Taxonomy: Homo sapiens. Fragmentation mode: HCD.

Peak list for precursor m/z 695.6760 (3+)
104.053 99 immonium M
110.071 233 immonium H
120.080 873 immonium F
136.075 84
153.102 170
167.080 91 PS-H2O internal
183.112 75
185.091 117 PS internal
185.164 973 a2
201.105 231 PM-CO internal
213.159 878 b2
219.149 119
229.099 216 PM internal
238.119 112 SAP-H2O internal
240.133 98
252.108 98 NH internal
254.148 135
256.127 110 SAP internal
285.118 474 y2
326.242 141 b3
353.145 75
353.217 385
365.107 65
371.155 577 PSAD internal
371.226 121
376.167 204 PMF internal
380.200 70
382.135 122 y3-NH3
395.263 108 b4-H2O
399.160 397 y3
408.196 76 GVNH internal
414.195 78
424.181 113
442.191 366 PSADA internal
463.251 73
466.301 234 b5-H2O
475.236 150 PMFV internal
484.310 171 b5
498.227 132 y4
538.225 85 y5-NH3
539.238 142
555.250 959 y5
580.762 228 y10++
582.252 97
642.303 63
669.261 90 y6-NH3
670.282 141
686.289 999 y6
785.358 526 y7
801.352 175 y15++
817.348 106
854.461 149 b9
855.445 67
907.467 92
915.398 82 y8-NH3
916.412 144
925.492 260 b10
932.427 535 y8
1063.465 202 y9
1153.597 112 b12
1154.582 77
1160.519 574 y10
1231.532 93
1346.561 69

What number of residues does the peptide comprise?
It contains 20 residues.

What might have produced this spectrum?
VIISAPSADAPMFVMGVNHE - 0.99

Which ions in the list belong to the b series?
b2, b3, b5, b9, b10 and b12.

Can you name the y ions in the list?
y2, y3, y4, y5, y6, y7, y8, y9, y10 and y15.

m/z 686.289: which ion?
m/z: 686.289 | Ion: y6 | Description: the last 6 residues (MGVNHE), charge 1+

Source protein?
Glyceraldehyde-3-phosphate dehydrogenase (GAPDH, P04406), residues 119 to 138.